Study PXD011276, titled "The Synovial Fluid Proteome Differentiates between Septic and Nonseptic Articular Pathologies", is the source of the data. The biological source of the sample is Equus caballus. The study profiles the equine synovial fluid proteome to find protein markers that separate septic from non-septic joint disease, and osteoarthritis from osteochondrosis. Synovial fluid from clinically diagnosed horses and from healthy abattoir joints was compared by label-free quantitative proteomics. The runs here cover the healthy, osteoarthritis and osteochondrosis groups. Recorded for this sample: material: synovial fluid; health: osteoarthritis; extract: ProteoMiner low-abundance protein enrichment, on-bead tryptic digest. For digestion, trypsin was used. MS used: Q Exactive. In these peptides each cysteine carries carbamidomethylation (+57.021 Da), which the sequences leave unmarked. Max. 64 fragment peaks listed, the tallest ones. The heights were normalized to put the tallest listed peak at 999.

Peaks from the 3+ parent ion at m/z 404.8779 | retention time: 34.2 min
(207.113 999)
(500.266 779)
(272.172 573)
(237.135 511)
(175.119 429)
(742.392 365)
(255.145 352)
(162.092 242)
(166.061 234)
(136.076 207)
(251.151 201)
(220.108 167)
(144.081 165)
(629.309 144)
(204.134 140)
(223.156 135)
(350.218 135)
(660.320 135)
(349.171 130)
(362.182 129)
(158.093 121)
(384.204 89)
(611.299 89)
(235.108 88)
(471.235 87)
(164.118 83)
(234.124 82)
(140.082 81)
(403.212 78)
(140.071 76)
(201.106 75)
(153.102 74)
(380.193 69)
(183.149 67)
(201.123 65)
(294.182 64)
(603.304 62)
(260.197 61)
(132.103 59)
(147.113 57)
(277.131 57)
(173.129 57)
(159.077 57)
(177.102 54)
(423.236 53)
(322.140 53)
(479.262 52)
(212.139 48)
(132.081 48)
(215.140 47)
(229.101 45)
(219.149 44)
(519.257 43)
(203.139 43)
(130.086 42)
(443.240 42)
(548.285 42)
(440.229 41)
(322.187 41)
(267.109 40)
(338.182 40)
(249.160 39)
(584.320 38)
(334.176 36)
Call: SFVHLEPMPR, probability 0.99
Modifications: none
Elemental formula: C55H85N15O14S
Organism: Equus caballus
Precursor neutral mass: 1211.612 Da
Stretches of unproven order: S1-F2
Fragment ions:
(207.113 999) "a2"
(500.266 779) "y4"
(272.172 573) "y2"
(237.135 511) "int(VH)"
(175.119 429) "y1"
(742.392 365) "y6"
(255.145 352) "y2-NH3"
(162.092 242) "?"
(166.061 234) "?"
(136.076 207) "?"
(251.151 201) "int(HL)"
(220.108 167) "?"
(144.081 165) "?"
(629.309 144) "y5"
(204.134 140) "?"
(223.156 135) "int(HL-CO)"
(350.218 135) "int(VHL)"
(660.320 135) "?"
(349.171 130) "?"
(362.182 129) "int(HLE-H2O)"
(158.093 121) "y1-NH3"
(384.204 89) "int(FVH)"
(611.299 89) "y5-H2O"
(235.108 88) "b2"
(471.235 87) "b4"
(164.118 83) "?"
(234.124 82) "?"
(140.082 81) "?"
(403.212 78) "y3"
(140.071 76) "?"
(201.106 75) "int(PM-CO)"
(153.102 74) "?"
(380.193 69) "int(HLE)"
(183.149 67) "?"
(201.123 65) "?"
(294.182 64) "?"
(603.304 62) "?"
(260.197 61) "?"
(132.103 59) "?"
(147.113 57) "?"
(277.131 57) "?"
(173.129 57) "?"
(159.077 57) "?"
(177.102 54) "?"
(423.236 53) "?"
(322.140 53) "?"
(479.262 52) "int(VHLE)"
(212.139 48) "?"
(132.081 48) "?"
(215.140 47) "?"
(229.101 45) "int(PM)"
(219.149 44) "?"
(519.257 43) "?"
(203.139 43) "?"
(130.086 42) "?"
(443.240 42) "a4"
(548.285 42) "?"
(440.229 41) "y7^2"
(322.187 41) "?"
(267.109 40) "?"
(338.182 40) "?"
(249.160 39) "?"
(584.320 38) "b5"
(334.176 36) "b3"